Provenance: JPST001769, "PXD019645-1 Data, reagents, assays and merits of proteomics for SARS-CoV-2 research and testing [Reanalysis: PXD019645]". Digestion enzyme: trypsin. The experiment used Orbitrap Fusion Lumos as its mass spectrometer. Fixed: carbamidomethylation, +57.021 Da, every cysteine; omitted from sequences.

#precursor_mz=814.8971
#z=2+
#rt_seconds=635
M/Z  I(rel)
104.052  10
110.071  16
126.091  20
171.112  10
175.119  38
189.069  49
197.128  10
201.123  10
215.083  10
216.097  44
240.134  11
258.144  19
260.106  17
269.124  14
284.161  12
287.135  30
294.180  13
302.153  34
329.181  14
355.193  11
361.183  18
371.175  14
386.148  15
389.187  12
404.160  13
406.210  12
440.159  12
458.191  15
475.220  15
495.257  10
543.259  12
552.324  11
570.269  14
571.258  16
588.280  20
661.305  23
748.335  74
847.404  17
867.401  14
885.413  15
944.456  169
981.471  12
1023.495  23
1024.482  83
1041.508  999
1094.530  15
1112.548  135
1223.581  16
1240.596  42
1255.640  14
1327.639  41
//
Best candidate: MGLSQAPPVSWNGER
Assignment confidence: 0.99
Molecular formula: C70H109N21O22S
Monoisotopic mass: 1627.7777 Da
Share of listed intensity explained: 89%
Neutral mass: 1627.780 Da
Residues the ladder does not order: M1-G2, G13-E14
Fragment assignments:
y9+ 1041.508
y8+ 944.456
y10+ 1112.548
y9-NH3+ 1024.482
y6+ 748.335
b2+ 189.069
SQ internal 216.097
y11+ 1240.596
y12+ 1327.639
y1+ 175.119
b3+ 302.153
y2-NH3+ 287.135
y9-H2O+ 1023.495
y5+ 661.305
b6+ 588.280
GLS internal 258.144
y3+ 361.183
y7+ 847.404
y11-NH3+ 1223.581
b6-NH3+ 571.258
y10-H2O+ 1094.530
y4+ 475.220
b4-H2O+ 371.175
b6-H2O+ 570.269
LSQ internal 329.181
PPV internal 294.180
b4+ 389.187
PVS internal 284.161
GLS-H2O internal 240.134
GL internal 171.112
PV internal 197.128
LS internal 201.123
immonium M 104.052